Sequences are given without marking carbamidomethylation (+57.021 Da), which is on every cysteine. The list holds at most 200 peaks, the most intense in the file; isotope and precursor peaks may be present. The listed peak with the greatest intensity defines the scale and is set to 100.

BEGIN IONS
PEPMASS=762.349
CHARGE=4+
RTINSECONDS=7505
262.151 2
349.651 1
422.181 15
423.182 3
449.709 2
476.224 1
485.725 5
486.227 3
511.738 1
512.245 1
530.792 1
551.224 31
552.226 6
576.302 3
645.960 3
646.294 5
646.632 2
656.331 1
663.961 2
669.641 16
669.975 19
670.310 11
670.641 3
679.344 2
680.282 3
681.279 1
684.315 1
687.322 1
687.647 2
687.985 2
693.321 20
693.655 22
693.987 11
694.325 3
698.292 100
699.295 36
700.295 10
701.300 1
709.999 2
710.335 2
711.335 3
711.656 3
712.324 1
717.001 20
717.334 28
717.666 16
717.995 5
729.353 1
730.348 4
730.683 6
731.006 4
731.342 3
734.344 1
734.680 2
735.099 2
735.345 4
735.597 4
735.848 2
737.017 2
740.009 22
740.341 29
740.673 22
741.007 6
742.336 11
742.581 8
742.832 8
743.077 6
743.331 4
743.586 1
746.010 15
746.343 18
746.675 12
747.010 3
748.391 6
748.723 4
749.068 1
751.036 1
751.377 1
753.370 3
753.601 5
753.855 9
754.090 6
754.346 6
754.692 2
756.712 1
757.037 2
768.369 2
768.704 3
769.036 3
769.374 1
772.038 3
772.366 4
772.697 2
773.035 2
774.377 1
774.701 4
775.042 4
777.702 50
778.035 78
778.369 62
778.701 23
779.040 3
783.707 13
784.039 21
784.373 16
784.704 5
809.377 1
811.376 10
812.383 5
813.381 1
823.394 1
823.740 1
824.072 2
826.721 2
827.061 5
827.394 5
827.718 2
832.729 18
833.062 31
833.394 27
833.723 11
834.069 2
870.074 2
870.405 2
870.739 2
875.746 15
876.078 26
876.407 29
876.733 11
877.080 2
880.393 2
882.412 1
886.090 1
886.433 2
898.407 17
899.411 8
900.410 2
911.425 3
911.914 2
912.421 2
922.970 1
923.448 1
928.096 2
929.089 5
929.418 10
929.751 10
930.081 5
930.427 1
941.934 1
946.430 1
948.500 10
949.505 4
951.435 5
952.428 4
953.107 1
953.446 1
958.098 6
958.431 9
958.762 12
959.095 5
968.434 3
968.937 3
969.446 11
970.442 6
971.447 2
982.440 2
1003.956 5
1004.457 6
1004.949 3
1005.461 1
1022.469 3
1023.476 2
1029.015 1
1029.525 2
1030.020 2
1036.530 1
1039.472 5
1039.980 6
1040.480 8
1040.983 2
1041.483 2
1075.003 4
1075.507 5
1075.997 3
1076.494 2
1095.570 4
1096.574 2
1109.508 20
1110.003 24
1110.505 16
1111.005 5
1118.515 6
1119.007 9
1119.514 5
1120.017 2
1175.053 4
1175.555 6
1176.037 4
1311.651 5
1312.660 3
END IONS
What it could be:
1. WESPDRGWDREPPAAANAAASLFECSR, high, 99%
Modifications: only the fixed ones
Formula: C131H192N40O43S
Calculated monoisotopic mass: 3045.3788 Da
Matched intensity: 62%
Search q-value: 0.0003
Protein: Spectrin beta chain (Sptbn4, Q8VIE5)
Location: 26-52
Taxon: Mus musculus
Precursor neutral mass: 3045.367 Da
Order taken from the database: W1-P12, P13-A16
Matched peaks:
262.15,y2
349.65,y5^2+
422.18,y3
423.18,y3 iso1
449.71,y7^2+
476.22,y8-18^2+
511.74,y9-18^2+
551.22,y4
552.23,y4 iso1
645.96,b17^3+
646.29,b17^3+ iso1
646.63,b17^3+ iso2
669.64,b18^3+
669.98,b18^3+ iso1
670.31,b18^3+ iso2
670.64,b18^3+ iso3
680.28,y5-18
681.28,y5-18 iso1
693.32,b19^3+
693.66,b19^3+ iso1
693.99,b19^3+ iso2
694.33,b19^3+ iso3
698.29,y5
699.30,y5 iso1
700.30,y5 iso2
701.30,y5 iso3
711.34,y14-17^2+
717.00,b20^3+
717.33,b20^3+ iso1
717.67,b20^3+ iso2
718.00,b20^3+ iso3
746.01,b21^3+
746.34,b21^3+ iso1
746.68,b21^3+ iso2
747.01,b21^3+ iso3
768.37,y15^2+
783.71,b22^3+
784.04,b22^3+ iso1
784.37,b22^3+ iso2
784.70,b22^3+ iso3
811.38,y6
812.38,y6 iso1
813.38,y6 iso2
832.73,b23^3+
833.06,b23^3+ iso1
833.39,b23^3+ iso2
833.72,b23^3+ iso3
875.75,b24^3+
876.08,b24^3+ iso1
876.41,b24^3+ iso2
880.39,y7-18
898.41,y7
899.41,y7 iso1
900.41,y7 iso2
911.43,b16^2+
929.09,b25^3+
929.42,b25^3+ iso1
929.75,b25^3+ iso2
930.08,b25^3+ iso3
951.44,y8-18
958.10,b26^3+
958.43,b26^3+ iso1
958.76,b26^3+ iso2
959.10,b26^3+ iso3
968.43,b17^2+
968.94,b17^2+ iso1
969.45,y8
970.44,y8 iso1
971.45,y8 iso2
1003.96,b18^2+
1004.46,b18^2+ iso1
1022.47,y9-18
1023.48,y9-18 iso1
1039.47,b19^2+
1039.98,b19^2+ iso1
1040.48,b19^2+ iso2
1040.98,b19^2+ iso3
1075.00,b20^2+
1075.51,b20^2+ iso1
1109.51,b21-18^2+
1110.00,b21-18^2+ iso1
1110.51,b21-18^2+ iso2
1111.01,b21-18^2+ iso3
1118.52,b21^2+
1119.01,b21^2+ iso1
1119.51,b21^2+ iso2
1120.02,b21^2+ iso3
1175.05,b22^2+
1175.56,b22^2+ iso1

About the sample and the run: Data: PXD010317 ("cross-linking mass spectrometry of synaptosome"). The specimen is from Mus musculus. Conditions of this sample: run type: fraction series; strain: C57BL/6; material: hippocampus; extract: synaptosome fraction; treatment: DSSO cross-linking; fraction: SCX fraction 19. Peptides were produced with trypsin as the protease. Peptides were fragmented with CID and the spectra were recorded on LTQ Orbitrap Elite.